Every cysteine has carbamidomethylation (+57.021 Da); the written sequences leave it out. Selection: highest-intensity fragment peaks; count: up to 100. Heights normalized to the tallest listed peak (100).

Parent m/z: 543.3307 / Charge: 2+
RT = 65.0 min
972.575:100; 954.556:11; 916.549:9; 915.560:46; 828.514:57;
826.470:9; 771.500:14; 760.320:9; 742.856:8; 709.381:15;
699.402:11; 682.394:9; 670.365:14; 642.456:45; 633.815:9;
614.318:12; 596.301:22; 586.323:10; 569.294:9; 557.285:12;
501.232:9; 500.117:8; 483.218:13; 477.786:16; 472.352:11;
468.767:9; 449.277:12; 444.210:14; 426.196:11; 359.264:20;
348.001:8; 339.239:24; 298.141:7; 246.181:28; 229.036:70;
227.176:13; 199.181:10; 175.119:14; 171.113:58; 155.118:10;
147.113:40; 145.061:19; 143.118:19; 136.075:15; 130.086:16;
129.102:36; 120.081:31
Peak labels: 129.102 -> y1-H2O, 130.086 -> y1-NH3, 143.118 -> a2, 145.061 -> int. GS, 147.113 -> y1, 171.113 -> b2, 199.181 -> int. LI-CO, 227.176 -> int. LI, 246.181 -> y2, 359.264 -> y3, 426.196 -> b5-H2O, 444.210 -> b5, 449.277 -> y9-H2O^2+, 472.352 -> y4, 477.786 -> y10-H2O^2+, 483.218 -> b6-H2O, 501.232 -> b6, 586.323 -> a7, 596.301 -> b7-H2O, 614.318 -> b7, 642.456 -> y6, 709.381 -> b8-H2O, 771.500 -> y7, 828.514 -> y8, 915.560 -> y9, 954.556 -> y10-H2O, 972.575 -> y10
Proposed peptides:
1) LGSGEGLIIVK [99%]
PTMs: none
Chemical formula: C49H88N12O15
Calculated monoisotopic mass: 1084.6492 Da
Mass error: -2.2 ppm
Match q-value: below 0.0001
Source protein: Rap guanine nucleotide exchange factor 4 (RAPGEF4, Q8WZA2)
Residues: 703-713
Measured neutral mass: 1084.647 Da

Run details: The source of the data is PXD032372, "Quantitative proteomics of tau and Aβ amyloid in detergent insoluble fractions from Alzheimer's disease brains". The sample was sourced from Homo sapiens. Sample details: material: frontal cortex; clinical group: Alzheimer's disease. Digestion protease: trypsin. Instrument = Orbitrap Eclipse; fragmentation = HCD.